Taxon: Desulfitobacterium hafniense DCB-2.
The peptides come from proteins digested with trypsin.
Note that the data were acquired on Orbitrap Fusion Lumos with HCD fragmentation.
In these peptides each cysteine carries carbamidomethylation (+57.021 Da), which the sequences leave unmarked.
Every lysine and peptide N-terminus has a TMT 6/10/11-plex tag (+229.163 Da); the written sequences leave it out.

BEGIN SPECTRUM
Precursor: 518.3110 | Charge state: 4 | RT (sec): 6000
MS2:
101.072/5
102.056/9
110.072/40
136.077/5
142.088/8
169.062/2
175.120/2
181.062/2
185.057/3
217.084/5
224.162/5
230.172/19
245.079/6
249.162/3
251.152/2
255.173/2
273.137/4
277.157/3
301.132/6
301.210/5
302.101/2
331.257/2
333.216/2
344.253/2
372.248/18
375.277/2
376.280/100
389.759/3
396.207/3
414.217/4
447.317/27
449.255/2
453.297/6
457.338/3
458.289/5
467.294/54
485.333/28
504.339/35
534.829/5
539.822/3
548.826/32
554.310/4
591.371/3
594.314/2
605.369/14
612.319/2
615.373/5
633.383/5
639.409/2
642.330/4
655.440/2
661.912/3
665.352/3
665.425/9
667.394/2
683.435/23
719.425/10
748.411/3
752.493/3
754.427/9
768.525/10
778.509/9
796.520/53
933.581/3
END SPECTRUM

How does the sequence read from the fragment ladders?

The precursor has m/z 518.3110 and charge 4+, which gives a neutral mass of 2069.215 Da.

The y-ion series, read from the C-terminus, with a start of 19.018 (water plus a proton):
y1 376.280: +357.262 = K(+229.16)
y2 447.317: +71.037 = A
y3 504.339: +57.022 = G
y4 633.383: +129.044 = E
y5 748.411: +115.028 = D
Between the last y ion and the whole peptide (MH+): 1321.81 = a gap that this step does not resolve

Stepping through the b ions from the N-terminus, beginning from a proton (1.007):
b1 301.210: +300.203 = A with the terminal +229.16
b2 372.248: +71.038 = A
b3 485.333: +113.085 = L/I
b5 683.435: +198.102 = a gap, perhaps P + T
b6 796.520: +113.085 = L/I
b7 933.581: +137.061 = H

From b 933.581, y 748.411 and the neutral mass: 389.24 = a gap that this step does not resolve

From these steps alone: AAL{198.102}LH{389.24}DEGAK. Each L may be isoleucine.

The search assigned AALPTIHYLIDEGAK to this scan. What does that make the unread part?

PT accounts for the 198.102 gap (calc. 198.100).
YLI accounts for the 389.24 gap (calc. 389.231).
Calculated mass 2069.193 Da; observed 2069.215 Da.

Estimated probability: 99%
Peak assignments:
102.056,Imm-E
110.072,Imm-H
136.077,Imm-Y
217.084,int(DE-CO)
224.162,y2++
230.172,intact tag
245.079,int(DE)
249.162,int(YL-CO)
251.152,int(IH)
273.137,int(HY-CO)
277.157,int(YL)
301.132,int(HY)
301.210,b1+
302.101,int(DEG)
344.253,a2+
372.248,b2+
376.280,y1+
414.217,int(IHY)
447.317,y2+
449.255,int(PTIH)
457.338,a3+
458.289,b7-H2O++
467.294,b7++
485.333,b3+
504.339,y3+
539.822,b8-H2O++
548.826,b8++
605.369,b9++
612.319,int(PTIHY)
615.373,y4-H2O+
633.383,y4+
655.440,a5+
661.912,b10++
665.425,b5-H2O+
683.435,b5+
719.425,b11++
748.411,y5+
768.525,a6+
778.509,b6-H2O+
796.520,b6+
933.581,b7+